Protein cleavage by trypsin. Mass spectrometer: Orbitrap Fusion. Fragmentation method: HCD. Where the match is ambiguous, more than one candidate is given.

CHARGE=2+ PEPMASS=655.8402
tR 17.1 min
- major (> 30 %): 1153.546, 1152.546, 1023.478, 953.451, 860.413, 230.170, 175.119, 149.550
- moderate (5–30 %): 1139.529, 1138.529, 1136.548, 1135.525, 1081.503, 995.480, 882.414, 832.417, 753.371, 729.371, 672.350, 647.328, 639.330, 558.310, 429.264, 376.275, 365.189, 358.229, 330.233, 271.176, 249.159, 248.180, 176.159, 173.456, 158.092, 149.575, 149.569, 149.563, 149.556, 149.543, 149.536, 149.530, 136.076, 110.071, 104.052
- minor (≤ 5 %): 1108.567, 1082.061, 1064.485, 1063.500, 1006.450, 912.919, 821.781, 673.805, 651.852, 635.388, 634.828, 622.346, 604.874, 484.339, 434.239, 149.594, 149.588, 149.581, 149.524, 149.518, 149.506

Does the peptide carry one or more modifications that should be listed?
Yes. The peptide carries the following: a TMT 6/10/11-plex tag on the N-terminus.

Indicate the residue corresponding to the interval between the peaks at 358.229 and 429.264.
The residue mass of alanine (A) is 71.037, which matches the gap of 71.035.

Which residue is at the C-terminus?
Arginine, written R.

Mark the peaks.
175.119 → y1 +R
639.330 → y5
753.371 → y6 +N
882.414 → y7 +E
953.451 → y8 +A
358.229 → b1 +(tmt)-Q
429.264 → b2 +A
558.310 → b3 +E
672.350 → b4 +N
729.371 → b5 +G
860.413 → b6 +M
1023.478 → b7 +Y
158.092 → y1-NH3
271.176 → y2-NH3
434.239 → y3-NH3
1006.450 → b7-NH3
330.233 → a1
832.417 → a6
995.480 → a7
647.328 → precursor-NH3^2
104.052 → immonium M
136.076 → immonium Y
230.170 → whole tag

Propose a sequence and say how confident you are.
(tmt)-QAENGMYIR
Chance of being right: 99%